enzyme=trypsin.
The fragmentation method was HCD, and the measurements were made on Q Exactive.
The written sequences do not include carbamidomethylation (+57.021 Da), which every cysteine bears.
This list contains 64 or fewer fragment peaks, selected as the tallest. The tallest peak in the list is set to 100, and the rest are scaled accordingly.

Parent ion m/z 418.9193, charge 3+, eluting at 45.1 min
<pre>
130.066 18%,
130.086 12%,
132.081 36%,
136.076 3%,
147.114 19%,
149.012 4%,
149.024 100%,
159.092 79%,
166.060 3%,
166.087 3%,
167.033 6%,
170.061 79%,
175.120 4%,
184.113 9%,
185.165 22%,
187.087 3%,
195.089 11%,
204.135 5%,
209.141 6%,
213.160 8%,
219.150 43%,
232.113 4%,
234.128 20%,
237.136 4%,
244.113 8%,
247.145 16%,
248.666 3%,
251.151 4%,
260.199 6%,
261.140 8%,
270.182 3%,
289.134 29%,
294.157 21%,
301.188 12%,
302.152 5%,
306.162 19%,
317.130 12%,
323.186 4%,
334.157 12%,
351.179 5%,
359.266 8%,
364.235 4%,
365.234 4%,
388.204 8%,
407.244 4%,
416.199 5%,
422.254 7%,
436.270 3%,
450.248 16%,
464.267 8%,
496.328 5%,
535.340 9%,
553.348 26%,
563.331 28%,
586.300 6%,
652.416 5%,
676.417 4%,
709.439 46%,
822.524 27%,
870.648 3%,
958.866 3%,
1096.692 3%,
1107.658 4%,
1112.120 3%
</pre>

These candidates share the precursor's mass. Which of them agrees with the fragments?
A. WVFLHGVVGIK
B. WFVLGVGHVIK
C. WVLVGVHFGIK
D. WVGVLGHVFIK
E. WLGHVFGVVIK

Answer B: WFVLGVGHVIK.

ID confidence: 0.99
Peak labels:
- y1, 147.114
- y2, 260.199
- y3, 359.266
- y4, 496.328
- y4²⁺, 248.666
- y5, 553.348
- y6, 652.416
- y7, 709.439
- y8, 822.524
- b2, 334.157
- y1-NH3, 130.086
- a2, 306.162
- int VLG, 270.182
- int VGH, 294.157
- int GVGH, 351.179
- int GHVI, 407.244
- imm(W), 159.092